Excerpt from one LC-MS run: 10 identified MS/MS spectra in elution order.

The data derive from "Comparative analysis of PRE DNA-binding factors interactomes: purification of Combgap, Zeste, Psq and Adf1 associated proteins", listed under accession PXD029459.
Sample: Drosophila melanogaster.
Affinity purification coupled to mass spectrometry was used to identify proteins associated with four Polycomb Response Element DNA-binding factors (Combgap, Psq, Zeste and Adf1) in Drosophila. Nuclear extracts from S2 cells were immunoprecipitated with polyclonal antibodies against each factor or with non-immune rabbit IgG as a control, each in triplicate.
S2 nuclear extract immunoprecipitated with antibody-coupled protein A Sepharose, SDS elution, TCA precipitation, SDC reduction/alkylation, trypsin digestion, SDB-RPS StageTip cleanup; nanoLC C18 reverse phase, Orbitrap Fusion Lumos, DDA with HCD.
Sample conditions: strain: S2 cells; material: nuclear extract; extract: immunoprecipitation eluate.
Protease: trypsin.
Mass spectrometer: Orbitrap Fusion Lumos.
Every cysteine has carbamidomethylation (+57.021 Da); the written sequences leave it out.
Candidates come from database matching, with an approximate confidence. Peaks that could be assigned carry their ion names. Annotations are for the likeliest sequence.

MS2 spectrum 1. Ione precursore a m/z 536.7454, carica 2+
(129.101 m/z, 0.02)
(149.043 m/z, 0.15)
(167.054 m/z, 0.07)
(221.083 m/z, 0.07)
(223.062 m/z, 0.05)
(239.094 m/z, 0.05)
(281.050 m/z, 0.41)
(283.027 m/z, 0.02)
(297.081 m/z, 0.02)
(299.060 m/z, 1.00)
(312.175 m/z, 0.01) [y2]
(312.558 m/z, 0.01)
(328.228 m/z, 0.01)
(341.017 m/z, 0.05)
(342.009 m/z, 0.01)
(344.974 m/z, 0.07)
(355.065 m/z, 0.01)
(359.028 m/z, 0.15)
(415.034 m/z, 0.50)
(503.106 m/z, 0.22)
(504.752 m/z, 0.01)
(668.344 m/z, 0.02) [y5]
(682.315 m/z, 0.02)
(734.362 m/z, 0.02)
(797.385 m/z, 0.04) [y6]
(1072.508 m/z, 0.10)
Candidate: M[Oxidation]QEENIHR
Conf.: high
PTMs: oxidation on M1
Calculated monoisotopic mass: 1071.4767 Da
Intensity explained: 2%
Source protein: DNA-directed RNA polymerases I, II, and III subunit RPABC1 (Polr2E, Q7JZF5)
Protein positions: 94-101
Protein's organism: Drosophila melanogaster
Order not fixed by the main ion series: M1-Q2, E4-I6, H7-R8

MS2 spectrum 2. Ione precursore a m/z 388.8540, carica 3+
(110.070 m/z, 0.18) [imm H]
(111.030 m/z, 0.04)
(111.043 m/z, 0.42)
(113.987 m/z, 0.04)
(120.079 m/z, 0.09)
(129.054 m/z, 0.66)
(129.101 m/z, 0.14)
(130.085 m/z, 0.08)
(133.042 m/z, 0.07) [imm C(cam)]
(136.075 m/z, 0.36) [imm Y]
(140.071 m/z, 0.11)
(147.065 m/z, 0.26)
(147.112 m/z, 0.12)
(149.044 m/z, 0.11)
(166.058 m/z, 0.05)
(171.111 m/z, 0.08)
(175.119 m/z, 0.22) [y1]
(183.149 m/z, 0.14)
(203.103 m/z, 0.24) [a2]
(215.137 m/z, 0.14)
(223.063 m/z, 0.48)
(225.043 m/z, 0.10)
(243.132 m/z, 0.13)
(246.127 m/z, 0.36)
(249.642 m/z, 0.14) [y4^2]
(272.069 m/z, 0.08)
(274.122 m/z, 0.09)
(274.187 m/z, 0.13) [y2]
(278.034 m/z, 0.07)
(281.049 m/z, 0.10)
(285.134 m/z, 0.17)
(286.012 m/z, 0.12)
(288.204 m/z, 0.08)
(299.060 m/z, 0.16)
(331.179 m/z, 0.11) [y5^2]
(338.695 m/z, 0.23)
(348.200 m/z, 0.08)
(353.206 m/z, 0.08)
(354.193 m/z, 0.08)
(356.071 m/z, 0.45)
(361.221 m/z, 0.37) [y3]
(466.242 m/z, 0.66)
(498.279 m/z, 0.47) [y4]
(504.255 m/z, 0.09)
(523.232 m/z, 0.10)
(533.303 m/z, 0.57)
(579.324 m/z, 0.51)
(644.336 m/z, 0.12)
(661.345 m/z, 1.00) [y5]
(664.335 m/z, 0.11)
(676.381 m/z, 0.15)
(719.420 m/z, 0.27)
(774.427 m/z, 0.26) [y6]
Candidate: TECLYHSVR
Conf.: very high
PTMs: only the fixed ones
Calculated monoisotopic mass: 1163.5393 Da
Intensity explained: 31%
Source protein: SD08771p (opm, Q8T8Q0)
Protein positions: 47-55
Protein's organism: Drosophila melanogaster
Order not fixed by the main ion series: T1-C3

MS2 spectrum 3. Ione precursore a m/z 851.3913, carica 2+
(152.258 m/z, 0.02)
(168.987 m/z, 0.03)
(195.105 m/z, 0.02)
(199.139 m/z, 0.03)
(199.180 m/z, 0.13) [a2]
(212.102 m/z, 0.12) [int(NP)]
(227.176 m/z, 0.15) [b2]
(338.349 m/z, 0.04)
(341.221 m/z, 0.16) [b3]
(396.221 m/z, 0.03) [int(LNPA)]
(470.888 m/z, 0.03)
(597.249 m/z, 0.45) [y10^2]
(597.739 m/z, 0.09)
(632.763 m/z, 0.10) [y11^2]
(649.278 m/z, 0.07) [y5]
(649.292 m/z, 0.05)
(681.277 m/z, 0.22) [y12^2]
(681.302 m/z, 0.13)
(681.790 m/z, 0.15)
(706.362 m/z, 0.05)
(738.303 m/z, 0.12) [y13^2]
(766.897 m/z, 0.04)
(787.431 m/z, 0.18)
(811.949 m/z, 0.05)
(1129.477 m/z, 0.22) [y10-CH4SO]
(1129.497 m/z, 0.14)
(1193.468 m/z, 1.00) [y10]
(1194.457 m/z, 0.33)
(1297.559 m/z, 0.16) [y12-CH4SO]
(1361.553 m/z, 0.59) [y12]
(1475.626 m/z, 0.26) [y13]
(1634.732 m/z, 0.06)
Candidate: LLNPAPNAM[Oxidation]DTEEDR
Conf.: high
PTMs: oxidation on M9
Calculated monoisotopic mass: 1700.7676 Da
Intensity explained: 72%
Source protein: Ubiquitin carboxyl-terminal hydrolase (Uch-L5, Q9XZ61)
Protein positions: 237-251
Protein's organism: Drosophila melanogaster
Order not fixed by the main ion series: P6-D10, T11-R15

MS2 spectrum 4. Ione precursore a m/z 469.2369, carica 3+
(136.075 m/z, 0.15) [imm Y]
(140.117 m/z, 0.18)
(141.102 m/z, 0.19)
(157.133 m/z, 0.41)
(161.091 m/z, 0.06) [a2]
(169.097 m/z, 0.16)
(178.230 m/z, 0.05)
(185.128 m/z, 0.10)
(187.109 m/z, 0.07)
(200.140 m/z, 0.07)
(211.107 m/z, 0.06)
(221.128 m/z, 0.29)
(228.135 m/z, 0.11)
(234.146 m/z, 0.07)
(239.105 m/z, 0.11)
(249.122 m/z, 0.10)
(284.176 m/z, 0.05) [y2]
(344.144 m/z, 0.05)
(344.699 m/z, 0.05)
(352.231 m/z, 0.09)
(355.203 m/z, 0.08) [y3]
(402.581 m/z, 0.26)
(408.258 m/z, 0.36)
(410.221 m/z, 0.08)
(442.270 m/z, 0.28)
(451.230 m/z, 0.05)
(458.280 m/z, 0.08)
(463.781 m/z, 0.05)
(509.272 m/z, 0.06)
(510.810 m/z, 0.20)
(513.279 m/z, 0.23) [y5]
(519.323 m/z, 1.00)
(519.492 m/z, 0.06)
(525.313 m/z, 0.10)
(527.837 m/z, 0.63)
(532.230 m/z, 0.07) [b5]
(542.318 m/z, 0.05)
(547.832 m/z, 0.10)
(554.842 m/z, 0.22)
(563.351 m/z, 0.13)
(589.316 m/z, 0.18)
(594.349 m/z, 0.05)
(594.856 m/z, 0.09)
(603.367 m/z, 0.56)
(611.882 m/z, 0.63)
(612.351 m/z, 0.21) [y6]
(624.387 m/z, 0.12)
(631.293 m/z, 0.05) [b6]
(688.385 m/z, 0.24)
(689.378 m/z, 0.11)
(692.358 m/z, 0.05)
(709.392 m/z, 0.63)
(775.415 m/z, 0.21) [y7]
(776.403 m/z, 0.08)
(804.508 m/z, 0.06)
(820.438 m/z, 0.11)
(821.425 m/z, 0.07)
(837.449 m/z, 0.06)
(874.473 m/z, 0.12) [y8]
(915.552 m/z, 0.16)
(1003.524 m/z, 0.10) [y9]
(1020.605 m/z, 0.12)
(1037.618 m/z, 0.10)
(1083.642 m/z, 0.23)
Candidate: TSDVEVYVASAHK
Conf.: high
PTMs: none
Calculated monoisotopic mass: 1404.6885 Da
Intensity explained: 12%
Source protein: histidine--tRNA ligase (HisRS, Q8IQX8)
Protein positions: 464-476
Protein's organism: Drosophila melanogaster
Order not fixed by the main ion series: T1-V4, A9-S10, H12-K13

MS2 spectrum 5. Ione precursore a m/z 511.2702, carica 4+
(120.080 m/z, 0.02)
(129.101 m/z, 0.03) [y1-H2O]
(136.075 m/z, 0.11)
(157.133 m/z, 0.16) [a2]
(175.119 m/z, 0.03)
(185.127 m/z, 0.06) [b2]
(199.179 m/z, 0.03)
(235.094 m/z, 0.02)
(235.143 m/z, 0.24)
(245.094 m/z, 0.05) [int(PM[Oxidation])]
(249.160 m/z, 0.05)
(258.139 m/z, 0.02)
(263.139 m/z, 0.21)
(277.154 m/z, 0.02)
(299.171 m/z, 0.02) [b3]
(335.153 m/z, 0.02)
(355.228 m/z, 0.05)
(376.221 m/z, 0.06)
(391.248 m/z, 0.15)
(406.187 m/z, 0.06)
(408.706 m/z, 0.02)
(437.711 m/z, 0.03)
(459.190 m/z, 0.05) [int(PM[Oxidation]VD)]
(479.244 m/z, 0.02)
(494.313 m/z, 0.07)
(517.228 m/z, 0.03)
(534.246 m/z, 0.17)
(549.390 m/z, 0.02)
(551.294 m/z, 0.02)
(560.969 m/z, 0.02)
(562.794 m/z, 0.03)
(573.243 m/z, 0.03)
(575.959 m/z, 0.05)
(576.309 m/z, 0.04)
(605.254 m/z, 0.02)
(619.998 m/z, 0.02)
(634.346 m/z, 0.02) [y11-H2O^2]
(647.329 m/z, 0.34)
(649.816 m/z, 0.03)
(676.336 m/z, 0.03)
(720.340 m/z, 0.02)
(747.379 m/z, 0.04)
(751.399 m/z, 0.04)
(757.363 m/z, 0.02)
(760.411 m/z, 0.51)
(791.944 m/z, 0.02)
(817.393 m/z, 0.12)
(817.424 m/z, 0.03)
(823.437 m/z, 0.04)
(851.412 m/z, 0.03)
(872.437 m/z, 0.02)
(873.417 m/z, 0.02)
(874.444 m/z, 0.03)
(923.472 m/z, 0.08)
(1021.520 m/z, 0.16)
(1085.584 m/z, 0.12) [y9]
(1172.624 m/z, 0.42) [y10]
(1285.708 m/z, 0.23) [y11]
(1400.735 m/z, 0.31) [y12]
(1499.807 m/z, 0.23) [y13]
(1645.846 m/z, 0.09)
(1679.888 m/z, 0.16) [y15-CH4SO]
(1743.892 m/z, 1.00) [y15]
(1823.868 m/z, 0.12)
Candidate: ALNPM[Oxidation]VDISADREPLKEK
Conf.: high
PTMs: oxidation on M5
Calculated monoisotopic mass: 2041.0514 Da
Intensity explained: 45%
Order not fixed by the main ion series: A1-L2, P4-M5, A10-K18

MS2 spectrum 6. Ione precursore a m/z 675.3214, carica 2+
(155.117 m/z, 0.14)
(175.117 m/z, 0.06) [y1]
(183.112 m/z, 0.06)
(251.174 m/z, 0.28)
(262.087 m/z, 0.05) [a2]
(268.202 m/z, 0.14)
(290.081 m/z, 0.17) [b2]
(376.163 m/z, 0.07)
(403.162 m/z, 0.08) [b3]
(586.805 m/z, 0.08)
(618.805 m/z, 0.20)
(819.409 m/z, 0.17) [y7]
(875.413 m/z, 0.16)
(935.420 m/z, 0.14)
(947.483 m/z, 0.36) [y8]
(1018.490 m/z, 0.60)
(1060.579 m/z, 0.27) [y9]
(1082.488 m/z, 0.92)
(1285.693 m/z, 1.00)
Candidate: CELQEELTTAR
Conf.: high
PTMs: only the fixed ones
Calculated monoisotopic mass: 1348.6293 Da
Intensity explained: 23%
Source protein: Protein lava lamp (lva, Q8MSS1)
Protein positions: 326-336
Protein's organism: Drosophila melanogaster
Order not fixed by the main ion series: C1-E2, E5-A10

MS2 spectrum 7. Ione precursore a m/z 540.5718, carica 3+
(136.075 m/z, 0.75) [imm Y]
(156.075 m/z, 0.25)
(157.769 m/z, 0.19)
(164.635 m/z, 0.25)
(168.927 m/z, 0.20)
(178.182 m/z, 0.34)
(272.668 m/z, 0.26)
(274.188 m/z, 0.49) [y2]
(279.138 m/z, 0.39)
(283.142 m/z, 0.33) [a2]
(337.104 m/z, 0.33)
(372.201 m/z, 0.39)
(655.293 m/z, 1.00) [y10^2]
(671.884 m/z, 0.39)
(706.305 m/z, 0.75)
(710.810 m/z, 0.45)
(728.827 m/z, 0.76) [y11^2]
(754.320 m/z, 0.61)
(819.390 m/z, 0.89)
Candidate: YFEERDEDFDVR
Conf.: high
PTMs: none
Calculated monoisotopic mass: 1618.6900 Da
Intensity explained: 37%
Order not fixed by the main ion series: E3-D10, V11-R12

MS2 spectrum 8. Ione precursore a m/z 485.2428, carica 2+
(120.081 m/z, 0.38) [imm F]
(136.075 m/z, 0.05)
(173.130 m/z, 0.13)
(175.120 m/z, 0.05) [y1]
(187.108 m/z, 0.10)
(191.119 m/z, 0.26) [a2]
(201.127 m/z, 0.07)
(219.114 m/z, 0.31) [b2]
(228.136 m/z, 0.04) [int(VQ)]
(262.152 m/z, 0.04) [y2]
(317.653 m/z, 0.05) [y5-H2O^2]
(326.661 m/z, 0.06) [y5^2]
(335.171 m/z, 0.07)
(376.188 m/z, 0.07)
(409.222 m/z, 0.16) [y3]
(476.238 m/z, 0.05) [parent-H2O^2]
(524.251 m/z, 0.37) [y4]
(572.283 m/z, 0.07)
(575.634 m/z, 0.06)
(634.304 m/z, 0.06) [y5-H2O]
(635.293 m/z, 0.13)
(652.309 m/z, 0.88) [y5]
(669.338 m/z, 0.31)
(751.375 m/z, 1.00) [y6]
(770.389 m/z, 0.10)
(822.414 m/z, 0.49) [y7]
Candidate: FAVQDFSR
Conf.: very high
PTMs: none
Calculated monoisotopic mass: 968.4716 Da
Intensity explained: 78%
Source protein: LD25575p (P58IPK, Q9VHA8)
Protein positions: 95-102
Protein's organism: Drosophila melanogaster
Order not fixed by the main ion series: none

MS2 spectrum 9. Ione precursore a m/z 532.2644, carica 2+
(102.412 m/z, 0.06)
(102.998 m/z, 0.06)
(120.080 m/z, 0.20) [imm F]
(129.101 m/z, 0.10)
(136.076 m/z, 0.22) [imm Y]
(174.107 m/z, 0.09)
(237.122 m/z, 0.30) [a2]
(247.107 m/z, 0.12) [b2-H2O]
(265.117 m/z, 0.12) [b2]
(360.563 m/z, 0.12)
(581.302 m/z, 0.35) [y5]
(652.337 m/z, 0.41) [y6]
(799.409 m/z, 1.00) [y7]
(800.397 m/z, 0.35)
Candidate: YTFATSFAR
Conf.: high
PTMs: none
Calculated monoisotopic mass: 1062.5134 Da
Intensity explained: 77%
Source protein: Gag protein (gag, Q967T6)
Protein positions: 296-304
Protein's organism: Drosophila melanogaster
Order not fixed by the main ion series: Y1-T2, T5-R9

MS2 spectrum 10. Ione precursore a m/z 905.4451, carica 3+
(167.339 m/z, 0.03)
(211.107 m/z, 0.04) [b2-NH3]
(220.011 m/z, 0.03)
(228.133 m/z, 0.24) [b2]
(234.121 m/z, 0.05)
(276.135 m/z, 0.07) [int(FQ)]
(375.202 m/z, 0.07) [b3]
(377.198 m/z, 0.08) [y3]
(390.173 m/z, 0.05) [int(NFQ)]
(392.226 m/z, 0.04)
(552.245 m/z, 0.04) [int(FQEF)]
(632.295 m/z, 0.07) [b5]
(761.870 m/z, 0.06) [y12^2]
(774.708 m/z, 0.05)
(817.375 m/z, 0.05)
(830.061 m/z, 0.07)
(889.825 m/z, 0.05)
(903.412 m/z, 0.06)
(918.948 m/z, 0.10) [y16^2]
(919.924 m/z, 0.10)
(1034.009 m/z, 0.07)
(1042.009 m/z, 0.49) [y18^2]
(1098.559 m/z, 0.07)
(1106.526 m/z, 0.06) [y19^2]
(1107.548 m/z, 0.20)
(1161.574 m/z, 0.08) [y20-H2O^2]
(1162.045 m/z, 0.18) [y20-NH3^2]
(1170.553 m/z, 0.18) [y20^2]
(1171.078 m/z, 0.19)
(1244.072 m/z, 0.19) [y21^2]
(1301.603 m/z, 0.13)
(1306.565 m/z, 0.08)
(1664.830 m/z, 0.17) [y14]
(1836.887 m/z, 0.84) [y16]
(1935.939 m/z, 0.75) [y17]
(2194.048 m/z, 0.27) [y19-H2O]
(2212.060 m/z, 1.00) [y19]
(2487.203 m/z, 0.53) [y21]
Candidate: INFQEFVGDAASHHDKEWLITEK
Conf.: high
PTMs: none
Calculated monoisotopic mass: 2713.3136 Da
Intensity explained: 82%
Source protein: Reticulocalbin-3 (CG9112, Q7K1W8)
Protein positions: 235-257
Protein's organism: Drosophila melanogaster
Order not fixed by the main ion series: I1-N2, G8-D9, S12-I20, T21-K23